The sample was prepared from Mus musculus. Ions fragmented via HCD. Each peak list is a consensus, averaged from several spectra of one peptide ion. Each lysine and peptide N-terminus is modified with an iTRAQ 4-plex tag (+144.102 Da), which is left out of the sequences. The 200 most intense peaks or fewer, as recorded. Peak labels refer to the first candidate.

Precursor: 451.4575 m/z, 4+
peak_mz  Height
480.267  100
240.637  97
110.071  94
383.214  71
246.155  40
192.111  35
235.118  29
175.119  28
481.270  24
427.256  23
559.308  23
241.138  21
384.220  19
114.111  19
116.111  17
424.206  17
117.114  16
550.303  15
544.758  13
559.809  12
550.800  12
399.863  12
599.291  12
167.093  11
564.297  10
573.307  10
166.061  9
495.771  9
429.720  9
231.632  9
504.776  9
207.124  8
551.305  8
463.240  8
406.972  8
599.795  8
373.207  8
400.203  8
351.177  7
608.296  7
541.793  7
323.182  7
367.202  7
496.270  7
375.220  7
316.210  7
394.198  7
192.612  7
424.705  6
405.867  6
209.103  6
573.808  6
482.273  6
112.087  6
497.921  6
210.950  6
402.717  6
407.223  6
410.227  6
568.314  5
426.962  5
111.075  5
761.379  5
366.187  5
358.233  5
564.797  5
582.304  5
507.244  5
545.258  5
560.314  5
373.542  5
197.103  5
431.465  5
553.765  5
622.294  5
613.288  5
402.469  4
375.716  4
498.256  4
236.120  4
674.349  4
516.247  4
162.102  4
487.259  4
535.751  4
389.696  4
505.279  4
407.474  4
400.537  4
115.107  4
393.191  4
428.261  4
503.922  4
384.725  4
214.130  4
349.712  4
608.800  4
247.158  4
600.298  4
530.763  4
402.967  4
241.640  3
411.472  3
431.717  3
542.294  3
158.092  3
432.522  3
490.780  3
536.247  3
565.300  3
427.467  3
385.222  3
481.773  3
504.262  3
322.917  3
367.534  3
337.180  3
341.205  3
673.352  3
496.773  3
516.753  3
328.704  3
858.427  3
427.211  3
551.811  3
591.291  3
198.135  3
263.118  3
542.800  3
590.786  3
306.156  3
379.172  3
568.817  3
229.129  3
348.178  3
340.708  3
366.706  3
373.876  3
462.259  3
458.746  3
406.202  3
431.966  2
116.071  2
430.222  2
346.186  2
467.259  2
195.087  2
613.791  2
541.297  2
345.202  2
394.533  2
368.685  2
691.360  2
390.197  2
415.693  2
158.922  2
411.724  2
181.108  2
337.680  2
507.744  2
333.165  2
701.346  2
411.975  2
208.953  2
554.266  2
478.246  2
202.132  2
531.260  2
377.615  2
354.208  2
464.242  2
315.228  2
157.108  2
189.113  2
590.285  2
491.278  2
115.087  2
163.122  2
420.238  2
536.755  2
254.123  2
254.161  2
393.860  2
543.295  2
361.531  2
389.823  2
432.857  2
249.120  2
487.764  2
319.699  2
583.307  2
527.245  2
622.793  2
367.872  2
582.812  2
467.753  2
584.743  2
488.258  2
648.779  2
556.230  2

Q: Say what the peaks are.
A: 110.071 -> imm. H | 111.075 -> imm. H isotope | 112.087 -> imm. R-NH3 | 114.111 -> tag reporter | 115.107 -> tag reporter | 116.111 -> tag reporter | 117.114 -> tag reporter | 157.108 -> y1-H2O | 158.092 -> y1-NH3 | 167.093 -> internal GH-CO | 175.119 -> y1 | 181.108 -> internal HA-CO | 192.111 -> y3^2 | 192.612 -> y3^2 isotope | 195.087 -> internal GH | 202.132 -> b1 | 207.124 -> internal HP-CO | 209.103 -> internal HA | 214.130 -> b3-H3PO4^2 | 229.129 -> y2-NH3 | 235.118 -> internal HP | 236.120 -> internal HP isotope | 240.637 -> y4^2 | 241.138 -> y4^2 isotope | 241.640 -> y4^2 2nd isotope | 246.155 -> y2 | 247.158 -> y2 isotope | 254.161 -> internal PR | 263.118 -> b3^2 | 306.156 -> internal PHA | 340.708 -> b5-H3PO4^2 | 341.205 -> b2-NH3 | 358.233 -> b2 | 366.187 -> y3-NH3 | 379.172 -> internal PSGH | 383.214 -> y3 | 384.220 -> y3 isotope | 385.222 -> y3 2nd isotope | 389.696 -> b5^2 | 390.197 -> b5^2 isotope | 424.206 -> b6-H3PO4^2 | 424.705 -> b6-H3PO4^2 isotope | 426.962 -> precursor-H3PO4^4 | 427.211 -> precursor-H3PO4^4 isotope | 427.256 -> b3-H3PO4 | 427.467 -> precursor-H3PO4^4 2nd isotope | 428.261 -> b3-H3PO4 isotope | 429.720 -> y8^2 | 430.222 -> y8^2 isotope | 462.259 -> y4-H2O | 463.240 -> y4-NH3 | 464.242 -> y4-NH3 isotope | 480.267 -> y4 | 481.270 -> y4 isotope | 482.273 -> y4 2nd isotope | 516.247 -> b8-H3PO4^2 | 516.753 -> b8-H3PO4^2 isotope | 544.758 -> b9-H3PO4^2 | 545.258 -> b9-H3PO4^2 isotope | 556.230 -> b8-H2O^2 | 584.743 -> b9-H2O^2 | 613.288 -> b10-H3PO4^2 | 613.791 -> b10-H3PO4^2 isotope | 674.349 -> y6 | 761.379 -> y7 | 858.427 -> y8

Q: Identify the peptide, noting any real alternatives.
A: GRS[Phospho]PRS[Phospho]PSGHPHAR
P(correct): 0.99

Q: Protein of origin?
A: Palladin (Palld, Q9ET54), residues 1124 to 1137.

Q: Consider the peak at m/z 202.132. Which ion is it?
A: m/z 202.132: b1, the first residue (G), charge 1+.